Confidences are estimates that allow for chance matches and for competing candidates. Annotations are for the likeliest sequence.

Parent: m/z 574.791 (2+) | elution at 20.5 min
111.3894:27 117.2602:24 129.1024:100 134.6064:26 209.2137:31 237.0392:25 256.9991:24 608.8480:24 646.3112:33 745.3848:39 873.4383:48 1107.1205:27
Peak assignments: y1-H2O = 129.1024, y7 = 873.4383, y6 = 745.3848, b5 = 646.3112
Proposed peptides:
  KM(ox)QEINNQK (confidence 0.90)
Mods: oxidation on M2; Elemental formula: C46H81N15O17S; Bond coverage: 3 of 8; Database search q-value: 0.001; Organism: Homo sapiens; Neutral mass: 1147.567 Da; Residues the ladder does not order: K1-M2, E4-I5, N6-K9

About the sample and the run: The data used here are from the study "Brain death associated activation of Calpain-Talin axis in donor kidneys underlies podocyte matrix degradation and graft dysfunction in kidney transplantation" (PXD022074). Taxon: Homo sapiens. Experimental condition: run type: fraction series; material: kidney cortex biopsy, pooled; fraction: gel slice 03. Enzyme: trypsin. Mass spectrometer used: Q Exactive HF.